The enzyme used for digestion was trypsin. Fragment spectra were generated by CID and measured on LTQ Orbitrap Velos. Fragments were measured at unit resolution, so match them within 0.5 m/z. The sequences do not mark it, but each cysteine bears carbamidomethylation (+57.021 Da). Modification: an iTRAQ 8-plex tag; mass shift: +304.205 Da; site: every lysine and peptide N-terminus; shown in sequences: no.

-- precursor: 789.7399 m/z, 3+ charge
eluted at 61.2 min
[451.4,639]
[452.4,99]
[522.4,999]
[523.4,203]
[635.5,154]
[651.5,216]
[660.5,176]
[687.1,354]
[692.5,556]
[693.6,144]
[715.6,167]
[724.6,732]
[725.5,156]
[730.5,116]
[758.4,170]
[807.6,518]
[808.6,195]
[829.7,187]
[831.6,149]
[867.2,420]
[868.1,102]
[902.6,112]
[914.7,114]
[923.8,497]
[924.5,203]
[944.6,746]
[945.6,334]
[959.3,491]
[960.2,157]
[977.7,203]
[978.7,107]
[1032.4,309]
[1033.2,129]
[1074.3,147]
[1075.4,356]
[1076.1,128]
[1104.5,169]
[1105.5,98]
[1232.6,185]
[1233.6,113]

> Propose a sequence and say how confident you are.
1) DM(+15.99)YTICQSAGLDGLAK	0.99

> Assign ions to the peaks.
451.4	y1+
522.4	y2+
635.5	y3+
692.5	y4+
807.6	y5+
977.7	y7+
730.5	b3+
831.6	b4+
944.6	b5+
1104.5	b6+
1232.6	b7+
660.5	b8++
724.6	b10++
867.2	b13++
923.8	b14++
959.3	b15++
902.6	y6-H2O+
651.5	b8-H2O++
687.1	b9-H2O++
914.7	b14-H2O++
452.4	y1+ M+1
523.4	y2+ M+1
693.6	y4+ M+1
808.6	y5+ M+1
945.6	b5+ M+1
978.7	y7+ M+1
1105.5	b6+ M+1
1233.6	b7+ M+1

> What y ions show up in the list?
y1, y2, y3, y4, y5 and y7.

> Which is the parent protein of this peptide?
SPT6 homolog, histone chaperone and transcription elongation factor (Supt6h, F1LR36, Rattus norvegicus), residues 522 to 537 (not unique: other genes encoding it, 1).

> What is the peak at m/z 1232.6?
The ion at m/z 1232.6 is b7+, corresponding to the first 7 residues (DMYTICQ), charge 1+.

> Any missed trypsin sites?
No missed sites.